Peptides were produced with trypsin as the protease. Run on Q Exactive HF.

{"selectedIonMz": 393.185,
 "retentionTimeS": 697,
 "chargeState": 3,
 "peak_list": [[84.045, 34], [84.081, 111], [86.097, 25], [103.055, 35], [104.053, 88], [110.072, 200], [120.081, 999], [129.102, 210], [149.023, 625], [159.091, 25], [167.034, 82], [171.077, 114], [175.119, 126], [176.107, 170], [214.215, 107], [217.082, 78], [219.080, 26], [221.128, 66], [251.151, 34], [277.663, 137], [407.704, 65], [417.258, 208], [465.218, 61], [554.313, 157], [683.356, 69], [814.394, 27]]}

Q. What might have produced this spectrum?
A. FTDMEHGGKR (0.99)

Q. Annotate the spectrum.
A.
immonium E-H2O	84.045
immonium K-NH3	84.081
immonium M	104.053
immonium H	110.072
immonium F	120.081
y1	175.119
internal TD	217.082
a2	221.128
y5 2+	277.663
y7 2+	407.704
y4	417.258
y8 2+	465.218
y5	554.313
y6	683.356
y7	814.394

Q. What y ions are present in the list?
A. y1, y4, y5, y6, y7 and y8.

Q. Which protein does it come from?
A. NADH-ubiquinone oxidoreductase 75 kDa subunit, mitochondrial (DPMN_161257, A0A9D4IPI0), residues 153 to 162 (not unique: other genes encoding it, 1).